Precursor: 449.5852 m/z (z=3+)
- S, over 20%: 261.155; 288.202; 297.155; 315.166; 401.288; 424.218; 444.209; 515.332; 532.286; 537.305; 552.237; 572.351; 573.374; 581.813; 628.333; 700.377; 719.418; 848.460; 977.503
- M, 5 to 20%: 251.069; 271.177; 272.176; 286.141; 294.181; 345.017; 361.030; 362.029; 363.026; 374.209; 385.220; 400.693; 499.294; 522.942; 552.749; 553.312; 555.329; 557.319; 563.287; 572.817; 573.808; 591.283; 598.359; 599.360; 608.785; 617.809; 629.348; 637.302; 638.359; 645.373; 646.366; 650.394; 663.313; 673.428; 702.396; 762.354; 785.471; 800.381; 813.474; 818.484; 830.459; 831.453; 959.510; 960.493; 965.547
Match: ALGKEEFGNIIR
Conf.: 99%
PTMs: none | Formula: C60H99N17O18 | Bonds covered: 10 of 11 | Observed mass: 1345.734 Da | Order taken from the database: I11-R12
Identified fragments: 271.177 -> y2-NH3, 288.202 -> y2, 297.155 -> int. GKE-H2O, 315.166 -> int. GKE, 401.288 -> y3, 444.209 -> int. GKEE, 499.294 -> b5, 515.332 -> y4, 553.312 -> y9 2+, 555.329 -> y5-NH3, 572.351 -> y5, 572.817 -> y10-H2O 2+, 581.813 -> y10 2+, 628.333 -> b6, 629.348 -> y11-H2O 2+, 638.359 -> y11 2+, 702.396 -> y6-NH3, 719.418 -> y6, 830.459 -> y7-H2O, 848.460 -> y7, 959.510 -> y8-H2O, 960.493 -> y8-NH3, 977.503 -> y8

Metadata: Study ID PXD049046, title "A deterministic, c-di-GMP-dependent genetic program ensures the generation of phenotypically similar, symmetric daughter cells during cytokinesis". The origin of the sample is Myxococcus xanthus. Sample details: material: cells; treatment: biotin 100 µM and cephalexin 35 µg/ml; time: 4 h; medium: 1% CTT liquid medium; extract: streptavidin enrichment of biotinylated proteins, on-bead tryptic digest. Digestion: trypsin. Data were collected with HCD fragmentation on Orbitrap Exploris 480.